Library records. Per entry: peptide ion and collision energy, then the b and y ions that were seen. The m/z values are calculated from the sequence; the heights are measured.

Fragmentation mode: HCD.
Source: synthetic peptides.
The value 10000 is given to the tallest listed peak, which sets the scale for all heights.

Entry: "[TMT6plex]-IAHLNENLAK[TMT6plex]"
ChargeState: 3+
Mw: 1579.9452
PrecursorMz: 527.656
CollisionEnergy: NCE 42
peak_mz: [276.179, 332.721, 343.254, 376.276, 389.742, 414.291, 447.313, 454.264, 511.285, 551.350, 560.397, 664.434, 674.440, 778.477, 803.482, 917.525]
ab: [4700, 1200, 2700, 5098, 3101, 10000, 7002, 1200, 600, 8398, 1801, 800, 1300, 200, 500, 400]
ann: ["b(3) 2+", "b(4) 2+", "b(1)", "y(1)", "b(5) 2+", "b(2)", "y(2)", "b(6) 2+", "b(7) 2+", "b(3)", "y(3)", "b(4)", "y(4)", "b(5)", "y(5)", "y(6)"]

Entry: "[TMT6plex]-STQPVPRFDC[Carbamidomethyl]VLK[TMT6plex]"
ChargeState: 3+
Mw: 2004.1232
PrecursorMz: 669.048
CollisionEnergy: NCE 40
peak_mz: [317.202, 376.276, 418.250, 489.360, 498.295, 546.308, 588.428, 629.343, 632.358, 643.361, 709.358, 730.418, 742.430, 748.459, 758.893, 794.448, 815.435, 844.971, 863.486, 1010.554, 1257.679, 1263.708, 1459.829]
ab: [2300, 5698, 2600, 3601, 800, 10000, 1000, 4700, 1000, 1000, 900, 1600, 4299, 3799, 600, 300, 600, 800, 1000, 1400, 400, 300, 300]
ann: ["b(1)", "y(1)", "b(2)", "y(2)", "b(7) 2+", "b(3)", "y(3)", "b(9) 2+", "y(8) 2+", "b(4)", "b(10) 2+", "y(10) 2+", "b(5)", "y(4)", "b(11) 2+", "y(11) 2+", "b(12) 2+", "y(12) 2+", "y(5)", "y(6)", "b(9)", "y(8)", "y(10)"]

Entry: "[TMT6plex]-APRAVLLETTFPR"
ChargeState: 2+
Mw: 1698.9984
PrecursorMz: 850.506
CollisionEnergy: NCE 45
peak_mz: [175.119, 272.172, 301.207, 419.240, 475.821, 540.342, 554.361, 590.866, 621.336, 724.467, 750.378, 837.551, 863.462, 950.635, 976.546, 1079.677, 1146.652]
ab: [6758, 5542, 10000, 1216, 2162, 5137, 1892, 1487, 3379, 1081, 1081, 1351, 946, 1081, 1351, 2837, 2297]
ann: ["y(1)", "y(2)", "b(1)", "y(3)", "b(7) 2+", "b(8) 2+", "b(3)", "b(9) 2+", "y(5)", "b(5)", "y(6)", "b(6)", "y(7)", "b(7)", "y(8)", "b(8)", "y(10)"]

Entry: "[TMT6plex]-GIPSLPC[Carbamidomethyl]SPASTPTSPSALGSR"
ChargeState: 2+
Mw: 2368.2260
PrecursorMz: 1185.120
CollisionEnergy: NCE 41
peak_mz: [175.119, 262.151, 287.192, 319.172, 400.276, 432.257, 497.328, 503.294, 584.361, 687.378, 697.445, 774.410, 954.528, 972.511, 1041.560, 1073.559, 1160.591, 1328.680, 1415.713, 1672.796]
ab: [800, 200, 10000, 400, 7100, 400, 400, 300, 3201, 1000, 1000, 400, 200, 1200, 100, 200, 200, 600, 200, 400]
ann: ["y(1)", "y(2)", "b(1)", "y(3)", "b(2)", "y(4)", "b(3)", "y(5)", "b(4)", "y(7)", "b(5)", "y(8)", "b(7)", "y(10)", "b(8)", "y(11)", "y(12)", "y(14)", "y(15)", "y(17)"]

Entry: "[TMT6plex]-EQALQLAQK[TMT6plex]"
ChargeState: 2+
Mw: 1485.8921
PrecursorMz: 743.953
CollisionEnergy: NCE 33
peak_mz: [359.213, 376.276, 487.271, 504.334, 558.308, 575.371, 671.393, 688.456, 799.451, 816.514, 912.535, 929.598, 983.572, 1000.635, 1111.631, 1128.694]
ab: [5698, 5801, 5298, 4900, 6001, 7202, 6699, 5801, 10000, 5000, 6001, 3999, 4299, 3999, 3000, 3201]
ann: ["b(1)", "y(1)", "b(2)", "y(2)", "b(3)", "y(3)", "b(4)", "y(4)", "b(5)", "y(5)", "b(6)", "y(6)", "b(7)", "y(7)", "b(8)", "y(8)"]

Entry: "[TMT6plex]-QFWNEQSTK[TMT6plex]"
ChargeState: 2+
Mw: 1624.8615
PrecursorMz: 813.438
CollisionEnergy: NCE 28
peak_mz: [358.229, 376.276, 477.323, 505.297, 564.355, 691.377, 692.414, 805.419, 821.457, 934.462, 935.500, 1062.521, 1121.579, 1149.553, 1268.647]
ab: [8999, 3601, 2700, 5698, 2900, 2600, 3401, 10000, 1801, 2100, 3301, 1100, 2300, 600, 3101]
ann: ["b(1)", "y(1)", "y(2)", "b(2)", "y(3)", "b(3)", "y(4)", "b(4)", "y(5)", "b(5)", "y(6)", "b(6)", "y(7)", "b(7)", "y(8)"]

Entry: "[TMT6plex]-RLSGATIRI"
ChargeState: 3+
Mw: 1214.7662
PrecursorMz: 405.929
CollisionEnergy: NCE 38
peak_mz: [132.102, 193.639, 250.181, 251.671, 288.203, 293.697, 322.208, 357.727, 401.287, 408.250, 464.793, 502.335, 573.372, 630.393, 714.446, 717.425, 815.494, 830.509]
ab: [1000, 5801, 1200, 400, 3601, 600, 1200, 3101, 2300, 10000, 2100, 3000, 1000, 1500, 400, 1600, 1100, 500]
ann: ["y(1)", "b(1) 2+", "b(2) 2+", "y(4) 2+", "y(2)", "b(3) 2+", "b(4) 2+", "b(5) 2+", "y(3)", "b(6) 2+", "b(7) 2+", "y(4)", "y(5)", "y(6)", "b(5)", "y(7)", "b(6)", "y(8)"]

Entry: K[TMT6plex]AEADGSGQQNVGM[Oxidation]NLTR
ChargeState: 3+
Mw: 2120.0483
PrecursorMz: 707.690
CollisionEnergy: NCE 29
peak_mz: [175.119, 276.167, 389.251, 401.219, 429.302, 444.735, 503.294, 537.275, 558.345, 601.304, 629.382, 650.329, 658.326, 689.331, 707.350, 707.860, 744.409, 801.430, 806.419, 888.462, 920.462, 945.484, 1048.520, 1073.542, 1201.601]
ab: [800, 900, 300, 300, 600, 400, 500, 400, 800, 600, 700, 600, 500, 300, 10000, 5698, 1700, 800, 1200, 1100, 1700, 700, 1100, 900, 200]
ann: ["y(1)", "y(2)", "y(3)", "b(6) 2+", "b(2)", "b(7) 2+", "y(4)", "b(9) 2+", "b(3)", "b(10) 2+", "b(4)", "y(5)", "b(11) 2+", "y(13) 2+", "y(6)", "b(12) 2+", "b(5)", "b(6)", "y(7)", "b(7)", "y(8)", "b(8)", "y(9)", "b(9)", "b(10)"]

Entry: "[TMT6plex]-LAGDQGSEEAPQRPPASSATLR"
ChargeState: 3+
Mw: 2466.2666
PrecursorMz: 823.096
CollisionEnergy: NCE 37
peak_mz: [175.119, 343.254, 414.291, 450.251, 471.313, 528.301, 586.340, 592.331, 634.352, 640.857, 676.376, 714.398, 740.897, 771.420, 802.442, 858.452, 877.445, 899.495, 941.474, 987.494, 1027.499, 1055.596, 1063.017, 1116.537, 1147.085, 1183.654, 1187.574, 1280.707, 1412.686]
ab: [4524, 2856, 2142, 476, 714, 10000, 7617, 238, 238, 2620, 2620, 3096, 1190, 3809, 1428, 3096, 476, 2620, 4524, 4285, 476, 4524, 1190, 6665, 1190, 238, 5713, 1428, 1428]
ann: ["y(1)", "b(1)", "b(2)", "y(9) 2+", "b(3)", "y(10) 2+", "b(4)", "y(11) 2+", "y(6)", "y(12) 2+", "y(13) 2+", "b(5)", "y(14) 2+", "b(6)", "y(8)", "b(7)", "y(17) 2+", "y(9)", "y(18) 2+", "b(8)", "y(20) 2+", "y(10)", "y(21) 2+", "b(9)", "b(21) 2+", "y(11)", "b(10)", "y(12)", "b(12)"]

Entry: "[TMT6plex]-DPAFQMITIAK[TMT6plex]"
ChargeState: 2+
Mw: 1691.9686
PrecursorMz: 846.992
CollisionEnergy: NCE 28
peak_mz: [345.197, 376.276, 442.250, 447.313, 513.287, 560.397, 660.355, 661.445, 674.897, 774.529, 788.414, 905.569, 919.455, 1032.539, 1033.628, 1133.586, 1180.696, 1246.670, 1317.707, 1348.786]
ab: [10000, 2900, 300, 3401, 1100, 1300, 1600, 2900, 2000, 1801, 1899, 1400, 1200, 1400, 1000, 800, 400, 600, 500, 3201]
ann: ["b(1)", "y(1)", "b(2)", "y(2)", "b(3)", "y(3)", "b(4)", "y(4)", "y(10) 2+", "y(5)", "b(5)", "y(6)", "b(6)", "b(7)", "y(7)", "b(8)", "y(8)", "b(9)", "b(10)", "y(10)"]

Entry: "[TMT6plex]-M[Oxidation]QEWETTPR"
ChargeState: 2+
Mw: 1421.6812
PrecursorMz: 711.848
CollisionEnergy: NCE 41
peak_mz: [175.119, 272.172, 373.219, 377.206, 395.198, 474.267, 505.264, 603.310, 634.307, 789.389, 820.386, 918.432, 949.429, 1046.490, 1050.476]
ab: [6489, 9648, 3157, 1228, 526, 10000, 702, 1578, 2808, 7192, 1578, 2632, 1228, 4912, 526]
ann: ["y(1)", "y(2)", "y(3)", "b(1)", "y(6) 2+", "y(4)", "b(2)", "y(5)", "b(3)", "y(6)", "b(4)", "y(7)", "b(5)", "y(8)", "b(6)"]

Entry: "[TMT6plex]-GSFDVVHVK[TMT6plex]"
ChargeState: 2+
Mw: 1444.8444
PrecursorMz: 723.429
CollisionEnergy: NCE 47
peak_mz: [287.192, 374.224, 376.276, 475.344, 521.292, 612.403, 636.319, 711.471, 735.387, 810.540, 834.456, 971.515]
ab: [900, 1100, 3401, 1700, 500, 1200, 10000, 300, 2400, 100, 1400, 300]
ann: ["b(1)", "b(2)", "y(1)", "y(2)", "b(3)", "y(3)", "b(4)", "y(4)", "b(5)", "y(5)", "b(6)", "b(7)"]

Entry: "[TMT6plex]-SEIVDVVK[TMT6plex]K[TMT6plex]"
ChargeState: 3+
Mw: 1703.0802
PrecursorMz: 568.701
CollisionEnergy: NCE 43
peak_mz: [317.202, 367.270, 376.276, 416.805, 446.245, 466.339, 523.852, 559.329, 573.387, 629.929, 658.397, 664.913, 694.450, 733.534, 773.424, 832.602, 872.493, 931.670, 971.561, 1046.697, 1145.766]
ab: [3301, 1200, 6699, 1700, 10000, 9502, 1300, 5898, 1801, 1100, 2300, 1300, 800, 1600, 9702, 1100, 2800, 700, 1500, 1100, 900]
ann: ["b(1)", "y(2) 2+", "y(1)", "y(3) 2+", "b(2)", "y(4) 2+", "y(5) 2+", "b(3)", "y(6) 2+", "y(7) 2+", "b(4)", "b(8) 2+", "y(8) 2+", "y(2)", "b(5)", "y(3)", "b(6)", "y(4)", "b(7)", "y(5)", "y(6)"]

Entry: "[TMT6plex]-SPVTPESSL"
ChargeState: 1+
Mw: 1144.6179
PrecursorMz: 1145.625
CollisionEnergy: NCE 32
peak_mz: [306.166, 317.202, 414.255, 435.209, 513.323, 532.261, 614.371, 633.309, 829.430, 840.466, 927.498, 1014.531]
ab: [100, 5200, 200, 100, 5098, 3601, 10000, 1300, 1700, 1500, 1000, 600]
ann: ["y(3)", "b(1)", "b(2)", "y(4)", "b(3)", "y(5)", "b(4)", "y(6)", "y(8)", "b(6)", "b(7)", "b(8)"]